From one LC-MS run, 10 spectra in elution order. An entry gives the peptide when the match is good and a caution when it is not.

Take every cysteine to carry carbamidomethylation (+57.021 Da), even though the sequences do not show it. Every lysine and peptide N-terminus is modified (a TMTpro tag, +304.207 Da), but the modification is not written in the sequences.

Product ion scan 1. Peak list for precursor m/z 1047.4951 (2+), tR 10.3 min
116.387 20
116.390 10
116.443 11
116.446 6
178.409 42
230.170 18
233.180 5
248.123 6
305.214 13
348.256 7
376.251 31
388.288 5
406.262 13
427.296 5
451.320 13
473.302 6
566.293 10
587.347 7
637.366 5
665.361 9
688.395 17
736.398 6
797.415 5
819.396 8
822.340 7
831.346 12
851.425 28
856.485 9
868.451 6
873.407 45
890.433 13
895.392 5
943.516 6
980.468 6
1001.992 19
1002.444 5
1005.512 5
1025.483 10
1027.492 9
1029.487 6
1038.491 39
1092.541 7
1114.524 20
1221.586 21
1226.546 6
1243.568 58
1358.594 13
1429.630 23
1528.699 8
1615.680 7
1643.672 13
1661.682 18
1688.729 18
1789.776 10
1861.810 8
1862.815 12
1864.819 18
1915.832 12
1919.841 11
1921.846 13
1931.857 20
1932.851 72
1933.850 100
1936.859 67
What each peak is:
y8	1243.568
y5-NH3	873.407
prec-H2O++	1038.491
b5	851.425
y10	1429.630
y7	1114.524
y12	1688.729
y9	1358.594
y1	451.320
b12	1643.672
tag ion	305.214
b1	406.262
y5	890.433
b2	566.293
b3	665.361
y6	1027.492
y11	1528.699
y4	819.396
a12	1615.680
b12++	822.340
y8-NH3	1226.546
b6	980.468
b4	736.398
a3	637.366
Leading candidate: TCVADESHAGCEK plus a sodium ion in place of a proton (+21.982 Da), site not determined
Posterior probability: 90%
Organism: Bos taurus

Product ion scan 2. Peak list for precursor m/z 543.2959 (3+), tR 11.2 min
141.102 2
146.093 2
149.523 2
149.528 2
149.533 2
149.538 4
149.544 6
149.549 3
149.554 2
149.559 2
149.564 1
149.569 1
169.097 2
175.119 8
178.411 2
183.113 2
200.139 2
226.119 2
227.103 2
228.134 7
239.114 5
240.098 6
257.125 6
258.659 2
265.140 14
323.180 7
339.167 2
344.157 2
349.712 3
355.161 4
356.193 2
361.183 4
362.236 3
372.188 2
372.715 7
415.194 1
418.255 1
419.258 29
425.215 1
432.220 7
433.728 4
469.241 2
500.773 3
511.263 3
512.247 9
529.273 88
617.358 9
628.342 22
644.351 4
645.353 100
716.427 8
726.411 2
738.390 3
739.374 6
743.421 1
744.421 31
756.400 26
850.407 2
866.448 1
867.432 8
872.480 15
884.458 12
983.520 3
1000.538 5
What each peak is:
b4	645.353
y5	529.273
b5	744.421
b2	419.258
y7	756.400
y6	628.342
b6	872.480
y5++	265.140
y8	884.458
a4	617.358
y5-NH3	512.247
y1	175.119
y8-NH3	867.432
a5	716.427
internal-VQ	228.134
y4	432.220
y7-NH3	739.374
internal-QQ	257.125
b7	1000.538
y8-H2O++	433.728
y3	361.183
internal-PAGE	355.161
b1	362.236
y7-H2O	738.390
y9	983.520
y5-H2O	511.263
internal-VQQ	356.193
internal-VQ-CO	200.139
b5-H2O	726.411
y3-NH3	344.157
internal-PAG	226.119
internal-PE	227.103
internal-PA-CO	141.102
internal-PA	169.097
y4-NH3	415.194
y8-H2O	866.448
Leading candidate: GGPEVQQVPAGER
Posterior probability: 99%
Calculated monoisotopic mass: 1626.8650 Da
Backbone bonds with an ion: 10 of 12
Organism: Homo sapiens

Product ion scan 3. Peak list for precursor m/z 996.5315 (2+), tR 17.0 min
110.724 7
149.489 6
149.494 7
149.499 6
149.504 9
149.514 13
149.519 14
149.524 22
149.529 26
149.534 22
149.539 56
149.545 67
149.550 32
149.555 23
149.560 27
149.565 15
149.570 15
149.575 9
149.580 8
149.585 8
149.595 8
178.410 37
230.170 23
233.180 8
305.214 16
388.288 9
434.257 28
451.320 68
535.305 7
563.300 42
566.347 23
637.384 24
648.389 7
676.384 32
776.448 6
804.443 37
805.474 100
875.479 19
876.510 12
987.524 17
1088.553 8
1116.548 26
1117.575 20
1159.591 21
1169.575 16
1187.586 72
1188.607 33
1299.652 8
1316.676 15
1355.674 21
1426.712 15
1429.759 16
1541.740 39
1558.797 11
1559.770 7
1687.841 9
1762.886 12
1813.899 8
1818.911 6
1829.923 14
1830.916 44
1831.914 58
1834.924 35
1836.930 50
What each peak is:
y5	805.474
b9	1187.586
y1	451.320
b2	563.300
b13	1541.740
b4	804.443
y10	1188.607
b3	676.384
b1	434.257
b8	1116.548
y3	637.384
y2	566.347
a9	1159.591
b11	1355.674
y9	1117.575
b5	875.479
prec-H2O++	987.524
tag ion	305.214
y12	1429.759
b9-H2O	1169.575
b12	1426.712
y11	1316.676
y6	876.510
y13	1558.797
a8	1088.553
y11-NH3	1299.652
a3	648.389
a2	535.305
a4	776.448
Leading candidate: EELQAN[Ammonia-loss]GSAPAADK
Posterior probability: 70%

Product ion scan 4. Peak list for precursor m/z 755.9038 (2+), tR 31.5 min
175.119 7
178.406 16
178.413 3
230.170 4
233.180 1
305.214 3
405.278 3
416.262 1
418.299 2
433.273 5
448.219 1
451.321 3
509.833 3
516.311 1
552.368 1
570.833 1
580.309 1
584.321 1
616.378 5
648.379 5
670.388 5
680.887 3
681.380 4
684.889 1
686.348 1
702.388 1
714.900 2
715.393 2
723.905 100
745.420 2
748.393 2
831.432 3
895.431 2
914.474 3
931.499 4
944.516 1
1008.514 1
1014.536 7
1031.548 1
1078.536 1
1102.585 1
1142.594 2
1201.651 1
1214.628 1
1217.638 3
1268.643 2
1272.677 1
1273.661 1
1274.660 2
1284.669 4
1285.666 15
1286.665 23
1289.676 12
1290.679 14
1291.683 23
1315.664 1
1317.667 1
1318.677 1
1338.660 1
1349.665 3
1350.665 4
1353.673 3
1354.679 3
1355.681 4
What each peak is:
prec-CH4SO++	723.905
y9-CH4SO	1014.536
y1	175.119
b1	433.273
y6	616.378
y8	931.499
a1	405.278
b4-CH4SO	831.432
tag ion	305.214
y8-NH3	914.474
b4	895.431
y7	745.420
b5-CH4SO	944.516
b2-CH4SO	516.311
b2	580.309
b8-CH4SO	1201.651
b6-CH4SO	1031.548
b7-CH4SO	1102.585
b3-CH4SO	702.388
y4	416.262
b9-H2O	1318.677
b5	1008.514
y9	1078.536
Leading candidate: QM[Oxidation]WELSAVAR
Posterior probability: 90%
Calculated monoisotopic mass: 1509.7934 Da
Backbone bonds with an ion: 7 of 9
Organism: Homo sapiens

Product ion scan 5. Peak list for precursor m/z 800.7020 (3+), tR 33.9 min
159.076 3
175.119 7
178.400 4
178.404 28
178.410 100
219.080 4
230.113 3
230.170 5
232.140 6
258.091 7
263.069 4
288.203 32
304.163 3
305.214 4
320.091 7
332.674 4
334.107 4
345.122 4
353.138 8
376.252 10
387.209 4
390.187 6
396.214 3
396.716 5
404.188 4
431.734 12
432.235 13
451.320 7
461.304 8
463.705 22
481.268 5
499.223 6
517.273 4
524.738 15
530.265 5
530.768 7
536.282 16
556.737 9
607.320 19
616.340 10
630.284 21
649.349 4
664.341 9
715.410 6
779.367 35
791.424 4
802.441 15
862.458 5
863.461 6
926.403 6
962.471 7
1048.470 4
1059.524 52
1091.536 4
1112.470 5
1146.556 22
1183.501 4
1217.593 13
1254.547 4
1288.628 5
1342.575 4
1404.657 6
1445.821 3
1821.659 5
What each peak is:
y9	1059.524
b5	779.367
y2	288.203
y10	1146.556
b3	607.320
b2	536.282
y7	802.441
y11	1217.593
b1	376.252
y5	616.340
b4	664.341
y1	175.119
y8	962.471
internal-PC	258.091
y9++ isotope	530.768
internal-GDM[Oxidation]	320.091
b6	926.403
y6	715.410
y9++	530.265
b8	1112.470
y12	1288.628
tag ion	305.214
internal-SPC	345.122
b10	1254.547
b8-CH4SO	1048.470
b9	1183.501
internal-M[Oxidation]A	219.080
internal-DM[Oxidation]	263.069
y4	517.273
internal-DM[Oxidation]A	334.107
internal-AAS	230.113
internal-AS	159.076
Leading candidate: ACAGDM[Oxidation]ADAASPCSVVNDLR
Posterior probability: 99%
Calculated monoisotopic mass: 2399.0840 Da
Backbone bonds with an ion: 17 of 19
Organism: Homo sapiens

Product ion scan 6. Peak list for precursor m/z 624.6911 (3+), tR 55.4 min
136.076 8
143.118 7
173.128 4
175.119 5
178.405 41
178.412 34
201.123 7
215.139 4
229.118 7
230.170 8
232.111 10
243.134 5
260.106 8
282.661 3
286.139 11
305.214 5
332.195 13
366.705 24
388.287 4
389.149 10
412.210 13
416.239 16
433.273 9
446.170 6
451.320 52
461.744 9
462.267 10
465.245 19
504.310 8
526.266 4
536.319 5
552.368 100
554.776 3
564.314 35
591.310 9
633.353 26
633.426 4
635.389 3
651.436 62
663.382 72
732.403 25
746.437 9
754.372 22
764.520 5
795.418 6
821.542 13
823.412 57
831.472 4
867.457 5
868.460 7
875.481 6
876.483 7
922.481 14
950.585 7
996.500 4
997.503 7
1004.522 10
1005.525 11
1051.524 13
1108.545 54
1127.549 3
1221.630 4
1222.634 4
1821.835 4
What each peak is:
y2	552.368
b3	663.382
y3	651.436
b4	823.412
b7	1108.545
y1	451.320
b2	564.314
b1	465.245
b5	922.481
y5	821.542
b6	1051.524
internal-VEG	286.139
internal-CVE	389.149
internal-VC-CO	232.111
internal-VC	260.106
internal-VE	229.118
internal-VT	201.123
y6	950.585
a4	795.418
internal-CVEG	446.170
tag ion	305.214
y4	764.520
a2	536.319
b8 isotope	1222.634
b8	1221.630
y3-H2O	633.426
internal-VT-CO	173.128
a3	635.389
Leading candidate: CVVCVEGIVTK
Posterior probability: 99%
Calculated monoisotopic mass: 1871.0506 Da
Backbone bonds with an ion: 10 of 10
Organism: Homo sapiens

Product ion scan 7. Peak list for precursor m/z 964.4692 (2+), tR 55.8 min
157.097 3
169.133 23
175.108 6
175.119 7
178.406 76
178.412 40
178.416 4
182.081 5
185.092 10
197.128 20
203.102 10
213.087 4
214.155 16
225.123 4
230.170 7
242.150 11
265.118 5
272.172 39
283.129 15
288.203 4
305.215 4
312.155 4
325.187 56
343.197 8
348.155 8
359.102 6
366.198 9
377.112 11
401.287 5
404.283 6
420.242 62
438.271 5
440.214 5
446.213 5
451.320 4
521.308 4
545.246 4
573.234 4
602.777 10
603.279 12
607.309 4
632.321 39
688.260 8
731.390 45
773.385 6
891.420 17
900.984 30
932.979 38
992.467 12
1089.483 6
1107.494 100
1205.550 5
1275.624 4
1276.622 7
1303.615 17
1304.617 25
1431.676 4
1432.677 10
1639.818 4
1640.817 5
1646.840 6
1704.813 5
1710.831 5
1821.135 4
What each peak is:
b7	1107.494
b1	420.242
internal-PVQ	325.187
b4	731.390
b3	632.321
b9 isotope	1304.617
b9	1303.615
b5	891.420
y2	283.129
b6	992.467
internal-CTD	377.112
internal-QLT	343.197
internal-PDVCTD	688.260
internal-CTD-H2O	359.102
b7-H2O	1089.483
internal-PVQL	438.271
internal-DPVQ	440.214
y1	182.081
y2-H2O	265.118
b10	1431.676
tag ion	305.215
internal-PDV	312.155
a9	1275.624
internal-PDVCT	573.234
y5-H2O	607.309
Leading candidate: DPDVCTDPVQLTTY
Posterior probability: 99%
Calculated monoisotopic mass: 1926.9205 Da
Backbone bonds with an ion: 10 of 13
Organism: Homo sapiens

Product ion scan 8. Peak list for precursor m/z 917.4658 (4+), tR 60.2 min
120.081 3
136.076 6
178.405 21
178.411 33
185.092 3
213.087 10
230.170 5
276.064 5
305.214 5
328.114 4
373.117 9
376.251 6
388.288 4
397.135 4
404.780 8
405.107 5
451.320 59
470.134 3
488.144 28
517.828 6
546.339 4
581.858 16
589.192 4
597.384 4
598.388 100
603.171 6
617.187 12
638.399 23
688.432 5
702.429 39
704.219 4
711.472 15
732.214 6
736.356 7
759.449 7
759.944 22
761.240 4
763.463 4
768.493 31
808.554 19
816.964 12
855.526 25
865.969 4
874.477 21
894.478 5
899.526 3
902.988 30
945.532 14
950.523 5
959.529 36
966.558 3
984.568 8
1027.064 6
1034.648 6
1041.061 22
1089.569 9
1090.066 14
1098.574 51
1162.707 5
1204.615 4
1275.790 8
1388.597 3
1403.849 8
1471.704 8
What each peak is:
y2	598.388
y1	451.320
b15++	1098.574
b8++	702.429
b13++	959.529
y4	768.493
b12++	902.988
internal-DPDC	488.144
y5	855.526
b7++	638.399
b14++	1041.061
b11++	874.477
b2	808.554
b6++	581.858
y3	711.472
b15-NH3++	1090.066
b10++	816.964
internal-PDCDE	617.187
internal-DP	213.087
b15-H2O++	1089.569
internal-PDC	373.117
b8	1403.849
b7	1275.790
b2++	404.780
y10	1471.704
y6	984.568
y10++	736.356
b9++	759.449
b1	376.251
b4	1034.648
b4++	517.828
imm. Y	136.076
internal-DC	276.064
b6	1162.707
tag ion	305.214
b12-NH3++	894.478
internal-CDE	405.107
b13-H2O++	950.523
b5++	546.339
b17++	1204.615
b11-NH3++	865.969
internal-DPD	328.114
internal-PDCDES	704.219
y6-H2O	966.558
imm. F	120.081
internal-DP-CO	185.092
Leading candidate: AKPEGALQNN[Deamidated]DGLYDPDCDESGLFK
Posterior probability: 55%
Alternative assignments: AKPEGALQN[Deamidated]NDGLYDPDCDESGLFK [40%]
Organism: Homo sapiens

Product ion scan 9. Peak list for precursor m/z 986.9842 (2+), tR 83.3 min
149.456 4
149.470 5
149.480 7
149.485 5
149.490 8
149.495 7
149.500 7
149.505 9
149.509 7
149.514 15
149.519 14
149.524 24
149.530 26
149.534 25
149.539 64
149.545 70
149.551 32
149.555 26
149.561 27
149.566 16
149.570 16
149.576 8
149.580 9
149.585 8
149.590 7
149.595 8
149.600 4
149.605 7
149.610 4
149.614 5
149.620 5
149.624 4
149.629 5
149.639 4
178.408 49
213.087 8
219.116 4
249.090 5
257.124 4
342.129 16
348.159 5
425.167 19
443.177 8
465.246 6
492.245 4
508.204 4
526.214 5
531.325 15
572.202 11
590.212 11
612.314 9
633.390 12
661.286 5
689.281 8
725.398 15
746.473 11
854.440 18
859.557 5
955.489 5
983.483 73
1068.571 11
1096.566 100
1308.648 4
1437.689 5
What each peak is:
b6	1096.566
b5	983.483
b4	854.440
internal-PDE	342.129
b3	725.398
internal-PDETM[Oxidation]	590.212
a6	1068.571
b2	612.314
internal-PDET	443.177
internal-PDETM[Oxidation]V	689.281
b1	465.246
a5	955.489
b9	1437.689
internal-TM[Oxidation]V	348.159
b8	1308.648
Leading candidate: CFIEEIPDETM[Oxidation]VIG
Posterior probability: 99%
Calculated monoisotopic mass: 1971.9494 Da
Backbone bonds with an ion: 8 of 13

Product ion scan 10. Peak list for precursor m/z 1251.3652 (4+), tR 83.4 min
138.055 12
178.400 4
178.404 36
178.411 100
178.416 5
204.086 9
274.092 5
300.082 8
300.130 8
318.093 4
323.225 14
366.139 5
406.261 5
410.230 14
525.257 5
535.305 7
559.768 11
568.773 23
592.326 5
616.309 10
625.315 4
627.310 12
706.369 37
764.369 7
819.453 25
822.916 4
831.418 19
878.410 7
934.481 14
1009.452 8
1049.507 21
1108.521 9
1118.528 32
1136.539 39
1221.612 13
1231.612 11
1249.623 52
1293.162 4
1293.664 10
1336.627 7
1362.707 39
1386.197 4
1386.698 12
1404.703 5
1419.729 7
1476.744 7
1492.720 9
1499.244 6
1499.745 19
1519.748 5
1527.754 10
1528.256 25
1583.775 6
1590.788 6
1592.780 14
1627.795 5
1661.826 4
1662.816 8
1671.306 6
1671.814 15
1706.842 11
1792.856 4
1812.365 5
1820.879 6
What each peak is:
y19-NH3++	1118.528
y10	1221.612
y14	1706.842
b9	1293.664
b11	1527.754
y12	1492.720
y11	1336.627
Leading candidate: WNAVICSGTYAQVYVQTWSTQNLSMTITRDEYPSNPM[Oxidation]VLR via the M+2 peak
Posterior probability: 55%

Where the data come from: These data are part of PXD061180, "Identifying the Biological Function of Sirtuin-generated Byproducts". Species of origin: Homo sapiens. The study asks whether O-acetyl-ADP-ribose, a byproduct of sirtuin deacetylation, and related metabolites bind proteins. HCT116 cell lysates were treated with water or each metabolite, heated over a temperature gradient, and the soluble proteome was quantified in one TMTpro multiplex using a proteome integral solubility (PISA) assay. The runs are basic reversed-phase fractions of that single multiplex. Sample details: strain: HCT116; material: cell lysate; extract: soluble fraction after 48-58 °C heat gradient; multiplexed treatments: water control, O-acetyl-ADP-ribose, ADP-ribose, nicotinamide, NAD, AMP (1 mM each). enzyme=trypsin. MS/MS on Orbitrap Fusion Lumos, fragmentation by HCD.